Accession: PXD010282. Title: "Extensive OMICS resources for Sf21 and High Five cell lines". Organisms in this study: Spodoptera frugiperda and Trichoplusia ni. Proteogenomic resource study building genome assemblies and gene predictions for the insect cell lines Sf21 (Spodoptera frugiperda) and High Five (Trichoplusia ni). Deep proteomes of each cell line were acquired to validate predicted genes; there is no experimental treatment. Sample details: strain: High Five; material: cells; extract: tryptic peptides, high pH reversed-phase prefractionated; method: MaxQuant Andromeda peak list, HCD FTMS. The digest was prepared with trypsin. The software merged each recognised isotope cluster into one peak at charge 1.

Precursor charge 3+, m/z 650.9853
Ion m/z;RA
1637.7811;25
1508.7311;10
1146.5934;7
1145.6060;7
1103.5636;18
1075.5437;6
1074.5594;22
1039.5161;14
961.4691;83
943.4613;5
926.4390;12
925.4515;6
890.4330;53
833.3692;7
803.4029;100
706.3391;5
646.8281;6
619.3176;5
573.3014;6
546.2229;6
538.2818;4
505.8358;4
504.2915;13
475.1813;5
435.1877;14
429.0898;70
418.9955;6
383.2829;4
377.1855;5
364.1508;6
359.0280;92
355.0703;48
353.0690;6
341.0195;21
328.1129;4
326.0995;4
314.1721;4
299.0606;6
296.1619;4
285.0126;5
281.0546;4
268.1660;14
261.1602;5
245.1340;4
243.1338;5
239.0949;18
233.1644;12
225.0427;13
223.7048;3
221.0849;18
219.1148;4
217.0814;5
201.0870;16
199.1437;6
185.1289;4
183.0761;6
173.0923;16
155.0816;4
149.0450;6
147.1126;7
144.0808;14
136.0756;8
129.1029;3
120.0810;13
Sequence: EAIESEFAIASPSDSNRK [99%]
Mods: none; Formula: C82H131N23O32; Theoretical neutral mass: 1949.9330 Da; Backbone bonds with an ion: 13 of 17; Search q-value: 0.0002; Observed mass: 1949.934 Da; Order not shown by the fragments: E1-A2, S5-E6, S15-R17
Identified fragments:
* 120.08 = F immonium
* 129.10 = y1-H2O+
* 147.11 = y1+
* 173.09 = a2+
* 183.08 = b2-H2O+
* 185.13 = internal AI
* 201.09 = b2+
* 217.08 = internal ES
* 219.11 = internal FA
* 243.13 = internal IE
* 296.16 = b3-H2O+
* 314.17 = b3+
* 364.15 = internal SEF
* 435.19 = internal SEFA
* 504.29 = y4+
* 573.30 = y11++
* 619.32 = y5+
* 646.83 = y12++
* 706.34 = y6+
* 803.40 = y7+
* 890.43 = y8+
* 943.46 = y9-H2O+
* 961.47 = y9+
* 1074.56 = y10+
* 1145.61 = y11+
* 1508.73 = y14+
* 1637.78 = y15+